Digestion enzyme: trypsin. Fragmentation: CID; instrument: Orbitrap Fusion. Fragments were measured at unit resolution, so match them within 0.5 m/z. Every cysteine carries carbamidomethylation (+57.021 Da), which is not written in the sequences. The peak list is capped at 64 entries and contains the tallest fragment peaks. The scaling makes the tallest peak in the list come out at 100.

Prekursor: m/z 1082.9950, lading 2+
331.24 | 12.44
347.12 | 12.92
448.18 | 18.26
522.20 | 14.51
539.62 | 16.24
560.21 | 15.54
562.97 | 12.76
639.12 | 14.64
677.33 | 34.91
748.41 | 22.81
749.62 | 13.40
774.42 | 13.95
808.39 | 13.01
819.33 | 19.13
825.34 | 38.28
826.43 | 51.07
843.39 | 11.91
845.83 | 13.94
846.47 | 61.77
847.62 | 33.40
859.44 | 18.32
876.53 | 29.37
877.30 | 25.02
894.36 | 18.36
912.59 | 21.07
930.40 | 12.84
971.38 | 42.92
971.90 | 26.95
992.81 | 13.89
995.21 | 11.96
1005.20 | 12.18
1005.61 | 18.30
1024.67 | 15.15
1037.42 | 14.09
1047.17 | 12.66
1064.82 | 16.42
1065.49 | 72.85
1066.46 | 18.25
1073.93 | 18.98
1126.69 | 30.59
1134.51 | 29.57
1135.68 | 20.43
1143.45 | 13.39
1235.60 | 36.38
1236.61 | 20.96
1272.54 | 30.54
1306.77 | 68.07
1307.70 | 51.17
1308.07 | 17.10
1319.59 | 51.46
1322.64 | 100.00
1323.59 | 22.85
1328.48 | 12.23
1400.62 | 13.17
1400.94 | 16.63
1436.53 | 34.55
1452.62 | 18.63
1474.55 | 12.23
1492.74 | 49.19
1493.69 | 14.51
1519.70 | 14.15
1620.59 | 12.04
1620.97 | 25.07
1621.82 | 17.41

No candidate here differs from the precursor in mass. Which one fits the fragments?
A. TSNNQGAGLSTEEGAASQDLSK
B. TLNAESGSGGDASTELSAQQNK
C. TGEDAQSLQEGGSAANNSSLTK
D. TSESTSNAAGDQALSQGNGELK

Option A: TSNNQGAGLSTEEGAASQDLSK. Matched b and y ion counts: 13 for A, 2 for B, 5 for C and 1 for D.

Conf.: near certain, 99%
Assignments: 347.12 y3, 677.33 y6, 748.41 y7, 819.33 y8, 825.34 b9-18, 826.43 b9-17, 843.39 b9, 859.44 y9-17, 876.53 y9, 912.59 b10-18, 930.40 b10, 1005.61 y10, 1073.93 parent-18^2, 1134.51 y11, 1135.68 y11 isotope, 1143.45 b12-17, 1235.60 y12, 1236.61 y12 isotope, 1272.54 b13-17, 1322.64 y13, 1323.59 y13 isotope, 1400.62 b15-17, 1492.74 y15, 1493.69 y15 isotope